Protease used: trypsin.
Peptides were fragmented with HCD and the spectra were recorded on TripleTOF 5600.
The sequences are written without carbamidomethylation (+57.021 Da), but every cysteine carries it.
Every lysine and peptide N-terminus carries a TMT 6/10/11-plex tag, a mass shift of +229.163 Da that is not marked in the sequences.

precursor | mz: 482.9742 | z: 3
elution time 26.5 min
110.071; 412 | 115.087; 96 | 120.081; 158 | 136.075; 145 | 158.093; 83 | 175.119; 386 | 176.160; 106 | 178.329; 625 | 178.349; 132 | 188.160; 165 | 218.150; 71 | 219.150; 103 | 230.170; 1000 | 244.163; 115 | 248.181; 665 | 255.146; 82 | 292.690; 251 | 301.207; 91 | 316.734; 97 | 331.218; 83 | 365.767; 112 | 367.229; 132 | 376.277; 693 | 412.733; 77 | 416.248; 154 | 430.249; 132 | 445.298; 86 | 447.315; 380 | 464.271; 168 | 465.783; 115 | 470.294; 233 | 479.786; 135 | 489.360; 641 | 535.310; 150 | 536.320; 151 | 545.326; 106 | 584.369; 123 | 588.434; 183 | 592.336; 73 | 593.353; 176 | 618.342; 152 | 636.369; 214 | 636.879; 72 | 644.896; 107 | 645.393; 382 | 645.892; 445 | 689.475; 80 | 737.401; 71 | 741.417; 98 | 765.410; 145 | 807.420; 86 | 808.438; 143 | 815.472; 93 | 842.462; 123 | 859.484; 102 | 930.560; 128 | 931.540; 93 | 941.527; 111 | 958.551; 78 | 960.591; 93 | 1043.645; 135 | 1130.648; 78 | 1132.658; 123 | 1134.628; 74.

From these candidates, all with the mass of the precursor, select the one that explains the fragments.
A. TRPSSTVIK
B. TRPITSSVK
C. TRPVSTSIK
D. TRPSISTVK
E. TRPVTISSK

Select A (TRPSSTVIK).

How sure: 99%
Matched peaks:
cleaved tag	230.170
b2²⁺	244.163
b3²⁺	292.690
b1	331.218
y1	376.277
b6²⁺	430.249
b2-NH3	470.294
b7²⁺	479.786
y2	489.360
b8²⁺	536.320
b3	584.369
y3	588.434
y4	689.475
b5-NH3	741.417
b6-NH3	842.462
b6	859.484
a7	930.560
b7-NH3	941.527
b7	958.551
y7	960.591